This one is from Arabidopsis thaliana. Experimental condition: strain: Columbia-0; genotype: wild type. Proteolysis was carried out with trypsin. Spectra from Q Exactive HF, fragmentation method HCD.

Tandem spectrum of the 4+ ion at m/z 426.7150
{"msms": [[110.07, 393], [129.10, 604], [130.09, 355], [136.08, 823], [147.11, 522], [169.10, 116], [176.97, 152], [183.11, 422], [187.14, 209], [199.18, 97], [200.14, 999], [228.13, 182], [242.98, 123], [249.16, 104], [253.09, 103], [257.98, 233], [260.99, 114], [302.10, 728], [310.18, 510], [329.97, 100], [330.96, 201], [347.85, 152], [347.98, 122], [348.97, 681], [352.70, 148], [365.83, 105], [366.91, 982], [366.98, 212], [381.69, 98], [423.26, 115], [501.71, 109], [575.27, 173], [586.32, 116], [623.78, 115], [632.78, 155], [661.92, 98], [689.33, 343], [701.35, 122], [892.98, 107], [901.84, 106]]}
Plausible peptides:
  VNLLDHSSHDYIYK (confidence 0.99)
Chemical formula: C77H114N20O24 | Bonds covered: 8 of 13 | Observed mass: 1702.831 Da
Fragment ions: 147.11 [y1] | 310.18 [y2] | 423.26 [y3] | 586.32 [y4] | 701.35 [y5] | 575.27 [y9 2+] | 632.78 [y10 2+] | 689.33 [y11 2+] | 129.10 [y1-H2O] | 130.09 [y1-NH3] | 623.78 [y10-H2O 2+] | 381.69 [b7-NH3 2+] | 110.07 [immonium H] | 136.08 [immonium Y]